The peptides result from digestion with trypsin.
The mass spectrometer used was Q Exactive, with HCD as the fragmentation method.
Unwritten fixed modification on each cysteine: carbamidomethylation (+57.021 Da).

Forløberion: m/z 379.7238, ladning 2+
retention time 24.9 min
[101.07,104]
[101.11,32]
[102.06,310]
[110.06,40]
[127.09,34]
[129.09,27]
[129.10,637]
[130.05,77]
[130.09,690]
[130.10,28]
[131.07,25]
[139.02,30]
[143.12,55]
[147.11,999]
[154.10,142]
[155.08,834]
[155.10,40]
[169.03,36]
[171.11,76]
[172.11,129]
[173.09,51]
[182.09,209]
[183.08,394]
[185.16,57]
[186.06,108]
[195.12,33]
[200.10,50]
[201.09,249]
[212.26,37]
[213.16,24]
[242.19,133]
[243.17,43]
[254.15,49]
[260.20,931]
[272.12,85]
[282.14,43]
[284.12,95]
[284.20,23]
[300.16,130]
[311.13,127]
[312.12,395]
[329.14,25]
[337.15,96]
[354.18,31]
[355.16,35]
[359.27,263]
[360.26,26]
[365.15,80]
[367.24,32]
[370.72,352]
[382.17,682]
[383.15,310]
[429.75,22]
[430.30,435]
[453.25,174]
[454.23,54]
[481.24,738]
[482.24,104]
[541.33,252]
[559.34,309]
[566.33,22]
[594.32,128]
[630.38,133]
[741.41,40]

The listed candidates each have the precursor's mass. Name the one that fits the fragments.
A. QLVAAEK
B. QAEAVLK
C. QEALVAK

QAEAVLK, option B.

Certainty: near certain
Ions assigned: 101.07 a1+; 101.11 imm K; 102.06 imm E; 129.10 y1-H2O+; 130.09 y1-NH3+; 130.10 y1-H2O+ isotope; 143.12 AV-CO internal; 147.11 y1+; 171.11 AV internal; 172.11 a2+; 173.09 AE-CO internal; 182.09 b2-H2O+; 183.08 b2-NH3+; 185.16 VL-CO internal; 200.10 b2+; 201.09 AE internal; 213.16 VL internal; 242.19 y2-H2O+; 243.17 y2-NH3+; 260.20 y2+; 272.12 AEA internal; 282.14 EAV-H2O internal; 284.20 AVL internal; 300.16 EAV internal; 311.13 b3-H2O+; 312.12 b3-NH3+; 329.14 b3+; 359.27 y3+; 370.72 precursor-H2O++; 382.17 b4-H2O+; 383.15 b4-NH3+; 430.30 y4+; 481.24 b5-H2O+; 541.33 y5-H2O+; 559.34 y5+; 594.32 b6-H2O+; 630.38 y6+